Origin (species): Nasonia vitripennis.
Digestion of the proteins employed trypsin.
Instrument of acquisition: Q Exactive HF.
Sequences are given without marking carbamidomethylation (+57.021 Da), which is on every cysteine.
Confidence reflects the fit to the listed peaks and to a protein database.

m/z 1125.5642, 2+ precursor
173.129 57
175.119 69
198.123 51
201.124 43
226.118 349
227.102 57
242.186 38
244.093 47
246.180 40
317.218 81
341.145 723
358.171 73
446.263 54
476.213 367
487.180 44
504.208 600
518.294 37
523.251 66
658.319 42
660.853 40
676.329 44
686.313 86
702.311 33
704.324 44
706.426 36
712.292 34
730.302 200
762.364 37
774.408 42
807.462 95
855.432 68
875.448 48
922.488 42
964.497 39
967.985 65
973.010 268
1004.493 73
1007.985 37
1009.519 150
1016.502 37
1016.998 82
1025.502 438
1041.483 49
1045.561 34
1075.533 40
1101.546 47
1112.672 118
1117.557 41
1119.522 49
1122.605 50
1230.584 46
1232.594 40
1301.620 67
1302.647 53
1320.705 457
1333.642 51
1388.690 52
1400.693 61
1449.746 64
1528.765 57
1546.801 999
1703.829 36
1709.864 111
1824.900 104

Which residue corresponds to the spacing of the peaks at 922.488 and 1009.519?
The gap amounts to 87.031; the matching residue is serine (S) at residue mass 87.032.

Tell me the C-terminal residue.
Lysine (K).

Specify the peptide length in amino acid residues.
20 residues long.

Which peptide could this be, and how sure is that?
SIPQDYPEPTISDTFLEAVK
Est. probability: 0.99

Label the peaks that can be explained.
- y14, 1546.801
- int PQD, 341.145
- int PQDY, 504.208
- y12, 1320.705
- y18++, 1025.502
- int PQ, 226.118
- int PQDYPE, 730.302
- y9, 1009.519
- y15, 1709.864
- y16, 1824.900
- y7, 807.462
- b6-H2O, 686.313
- y18-NH3++, 1016.998
- y3, 317.218
- y15++, 855.432
- b5-H2O, 523.251
- y13, 1449.746
- int PE, 227.102
- a2, 173.129
- y4, 446.263
- int PQ-CO, 198.123
- y10, 1122.605
- int QD, 244.093
- b6, 704.324
- a6, 676.329
- b2, 201.124
- y8, 922.488
- y2, 246.180
- y12++, 660.853
- y18-H2O++, 1016.502

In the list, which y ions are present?
y2, y3, y4, y7, y8, y9, y10, y12, y13, y14, y15, y16 and y18.

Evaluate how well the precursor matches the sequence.
We calculate m/z 1125.5624, so the error is +1.6 ppm.